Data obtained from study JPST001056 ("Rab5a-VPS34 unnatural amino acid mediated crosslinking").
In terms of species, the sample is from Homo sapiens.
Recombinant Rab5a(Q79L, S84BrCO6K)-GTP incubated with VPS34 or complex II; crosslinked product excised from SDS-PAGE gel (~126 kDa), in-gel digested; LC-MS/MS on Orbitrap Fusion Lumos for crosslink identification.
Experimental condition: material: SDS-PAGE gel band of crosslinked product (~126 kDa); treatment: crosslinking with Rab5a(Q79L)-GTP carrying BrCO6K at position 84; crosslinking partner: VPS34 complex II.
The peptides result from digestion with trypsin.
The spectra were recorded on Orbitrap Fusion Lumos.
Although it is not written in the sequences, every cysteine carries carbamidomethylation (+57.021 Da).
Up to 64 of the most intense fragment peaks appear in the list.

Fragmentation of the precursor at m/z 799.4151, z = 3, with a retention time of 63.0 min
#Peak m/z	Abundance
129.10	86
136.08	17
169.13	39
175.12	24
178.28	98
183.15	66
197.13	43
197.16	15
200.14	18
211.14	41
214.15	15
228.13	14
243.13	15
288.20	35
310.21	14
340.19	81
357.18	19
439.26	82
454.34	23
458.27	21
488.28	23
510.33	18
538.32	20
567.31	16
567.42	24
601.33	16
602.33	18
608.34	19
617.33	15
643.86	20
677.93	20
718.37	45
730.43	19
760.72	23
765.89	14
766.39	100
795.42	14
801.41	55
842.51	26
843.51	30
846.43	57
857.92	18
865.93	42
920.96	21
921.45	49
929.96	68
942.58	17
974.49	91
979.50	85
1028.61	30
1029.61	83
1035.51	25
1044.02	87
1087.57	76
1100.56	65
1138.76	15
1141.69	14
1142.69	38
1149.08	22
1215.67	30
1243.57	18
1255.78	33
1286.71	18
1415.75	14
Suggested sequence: VPLEVQEADEAKLQQTEAELR, probability 99%
Mods: none
Bond coverage: 19 of 20
From protein: Valine--tRNA ligase (VARS1, P26640)
Position in protein: 1231-1251
Precursor neutral mass: 2395.223 Da
Order taken from the database: A18-E19
Matched peaks: 169.13 a2 | 175.12 y1 | 183.15 internal PL-CO | 197.13 b2 | 200.14 internal AK | 211.14 internal PL | 228.13 internal VQ | 243.13 internal LE | 288.20 y2 | 310.21 b3 | 340.19 internal PLE | 357.18 internal EVQ | 439.26 b4 | 488.28 y4 | 510.33 a5 | 538.32 b5 | 567.31 internal PLEVQ | 608.34 y10++ | 617.33 y5 | 643.86 y11++ | 718.37 y6 | 765.89 y13++ | 766.39 y20+++ | 795.42 b7 | 801.41 y14++ | 846.43 y7 | 865.93 y15++ | 920.96 y16-H2O++ | 921.45 y16-NH3++ | 929.96 y16++ | 974.49 y8 | 979.50 y17++ | 1035.51 y18-NH3++ | 1044.02 y18++ | 1087.57 y9 | 1100.56 y19++ | 1149.08 y20++ | 1215.67 y10 | 1286.71 y11 | 1415.75 y12